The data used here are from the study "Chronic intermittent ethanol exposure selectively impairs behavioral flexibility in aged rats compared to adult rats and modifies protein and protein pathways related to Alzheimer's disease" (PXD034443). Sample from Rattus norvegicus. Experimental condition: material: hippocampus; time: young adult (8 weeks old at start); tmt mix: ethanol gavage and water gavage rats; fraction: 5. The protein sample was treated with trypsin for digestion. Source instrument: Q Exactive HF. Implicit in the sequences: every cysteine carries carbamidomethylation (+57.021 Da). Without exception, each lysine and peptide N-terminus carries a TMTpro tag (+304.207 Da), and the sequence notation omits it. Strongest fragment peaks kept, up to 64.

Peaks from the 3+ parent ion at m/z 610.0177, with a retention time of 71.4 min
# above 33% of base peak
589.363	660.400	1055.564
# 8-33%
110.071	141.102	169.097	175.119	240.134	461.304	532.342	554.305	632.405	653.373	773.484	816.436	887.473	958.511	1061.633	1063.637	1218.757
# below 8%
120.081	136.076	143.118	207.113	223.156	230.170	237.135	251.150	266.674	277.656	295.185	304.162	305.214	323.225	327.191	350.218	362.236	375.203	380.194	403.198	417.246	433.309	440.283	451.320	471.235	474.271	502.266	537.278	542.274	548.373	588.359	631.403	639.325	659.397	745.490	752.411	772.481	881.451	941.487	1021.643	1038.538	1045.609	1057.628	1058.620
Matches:
1. GVAGAIPAAYVHIER (very high, 99%)
PTMs: only the fixed ones | Formula: C77[13C]7H135N21[15N]2O22 | Calculated mass: 1827.0328 Da | Share of listed intensity explained: 84% | Source protein: CDP-diacylglycerol--glycerol-3-phosphate 3-phosphatidyltransferase (Pgs1, A6HL41) | Residues: 420-434 | Precursor neutral mass: 1827.031 Da
Peak identities: y9 at 1055.56, b5 at 660.40, b4 at 589.36, y7 at 887.47, y8 at 958.51, b6 at 773.48, y6 at 816.44, a5 at 632.41, y4 at 554.31, y5 at 653.37, int PA at 169.10, int PA-CO at 141.10, int PAA at 240.13, b2 at 461.30, Imm-H at 110.07, y1 at 175.12, b3 at 532.34, int PAAYVH at 639.33, a6 at 745.49, Imm-Y at 136.08, y3 at 417.25, b1 at 362.24, int PAAY at 403.20, y9-NH3 at 1038.54, y4-NH3 at 537.28, y4 2+ at 277.66, y2 at 304.16, tag ion at 305.21, a2 at 433.31, int PAAYV at 502.27, int HI at 251.15, int HI-CO at 223.16, int VH at 237.14, int HIE at 380.19, y8-NH3 at 941.49, int AYVH at 471.24, y5 2+ at 327.19, int VHI at 350.22